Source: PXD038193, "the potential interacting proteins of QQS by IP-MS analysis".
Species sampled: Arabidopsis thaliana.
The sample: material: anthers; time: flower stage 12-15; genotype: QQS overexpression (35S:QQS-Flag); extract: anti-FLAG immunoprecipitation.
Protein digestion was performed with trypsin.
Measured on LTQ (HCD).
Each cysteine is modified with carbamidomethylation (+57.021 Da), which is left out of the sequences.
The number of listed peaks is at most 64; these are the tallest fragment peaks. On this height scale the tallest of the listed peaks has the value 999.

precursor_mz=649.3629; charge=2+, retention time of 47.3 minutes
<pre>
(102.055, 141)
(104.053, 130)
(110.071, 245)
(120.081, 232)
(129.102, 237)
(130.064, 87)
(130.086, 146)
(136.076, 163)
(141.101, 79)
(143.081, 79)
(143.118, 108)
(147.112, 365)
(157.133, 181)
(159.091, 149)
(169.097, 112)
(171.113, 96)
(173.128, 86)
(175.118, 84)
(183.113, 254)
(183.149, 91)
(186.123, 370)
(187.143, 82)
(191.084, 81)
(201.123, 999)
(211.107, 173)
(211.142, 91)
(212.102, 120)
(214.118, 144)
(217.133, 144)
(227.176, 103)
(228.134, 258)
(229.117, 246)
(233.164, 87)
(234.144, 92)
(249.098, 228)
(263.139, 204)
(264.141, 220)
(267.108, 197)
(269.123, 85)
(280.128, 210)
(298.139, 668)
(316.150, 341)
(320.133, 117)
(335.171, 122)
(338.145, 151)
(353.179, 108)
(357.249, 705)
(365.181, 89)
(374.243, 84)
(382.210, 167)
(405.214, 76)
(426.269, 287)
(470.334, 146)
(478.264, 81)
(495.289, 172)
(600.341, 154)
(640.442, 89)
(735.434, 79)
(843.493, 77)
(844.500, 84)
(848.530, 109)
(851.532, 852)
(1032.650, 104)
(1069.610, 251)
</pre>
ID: EVSMPNGLLPLK [99%]
Formula: C58H100N14O17S
Theoretical neutral mass: 1296.7112 Da
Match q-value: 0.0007
From protein: (thale cress) hypothetical protein (At1g56580, A0A178WAJ6)
Organism: Arabidopsis thaliana
Ions assigned:
mz,ion
147.112,y1
357.249,y3
470.334,y4
640.442,y6
851.532,y8
426.269,y8^2
1069.610,y10
229.117,b2
316.150,b3
129.102,y1-H2O
130.086,y1-NH3
211.107,b2-H2O
298.139,b3-H2O
102.055,a1
201.123,a2
143.118,GL-CO internal
171.113,GL internal
183.149,LP-CO internal
211.142,LP internal
212.102,PN internal
227.176,LL internal
269.123,PNG internal
382.210,PNGL internal
495.289,PNGLL internal
104.053,M immonium